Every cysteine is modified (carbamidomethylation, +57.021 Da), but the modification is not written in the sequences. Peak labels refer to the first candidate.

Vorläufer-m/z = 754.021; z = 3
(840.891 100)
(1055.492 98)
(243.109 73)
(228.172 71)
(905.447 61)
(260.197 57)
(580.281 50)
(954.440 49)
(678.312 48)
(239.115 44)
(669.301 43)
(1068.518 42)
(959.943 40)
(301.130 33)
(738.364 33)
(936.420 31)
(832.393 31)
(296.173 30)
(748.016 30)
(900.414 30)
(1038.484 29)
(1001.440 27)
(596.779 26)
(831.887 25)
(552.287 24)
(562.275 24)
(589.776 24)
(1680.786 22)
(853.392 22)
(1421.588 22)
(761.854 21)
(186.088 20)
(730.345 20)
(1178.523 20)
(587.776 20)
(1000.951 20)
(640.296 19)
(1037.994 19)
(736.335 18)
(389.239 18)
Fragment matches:
mz,ion
840.891,y14++
1055.492,y9
243.109,b3
905.447,b9
260.197,y2
580.281,b6
954.440,y8
678.312,y11++
239.115,int. TH
669.301,y11-H2O++
1068.518,b10
959.943,y16++
301.130,int. YH
738.364,y6
936.420,b17++
832.393,y14-NH3++
748.016,precursor-H2O+++
900.414,y15-H2O++
596.779,y10++
831.887,y14-H2O++
552.287,a6
562.275,b6-H2O
1680.786,y14
853.392,y7
761.854,b14++
186.088,b2
730.345,y19+++
587.776,y10-H2O++
1000.951,b18++
1037.994,y18++
389.239,y3
Assignment: ANGVTHPIDYHTTDYADEIK
Match confidence: 99%
Mods: none
Molecular formula: C99H146N26O35
Bonds covered: 13 of 19
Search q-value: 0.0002
Observed mass: 2259.041 Da
Order not shown by the fragments: T5-H6, P7-D9, Y15-D17, I19-K20

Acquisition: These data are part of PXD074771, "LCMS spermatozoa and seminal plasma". The sample was obtained from Equus caballus. Paired proteomic comparison of seminal plasma and spermatozoa fractions obtained from the same ejaculates of adult stallions. The aim is to compare abundance-based functional specialization between the two semen compartments. Recorded for this sample: material: spermatozoa (semen pellet). Proteolysis: trypsin. Fragmentation by HCD; spectra measured on Q Exactive HF.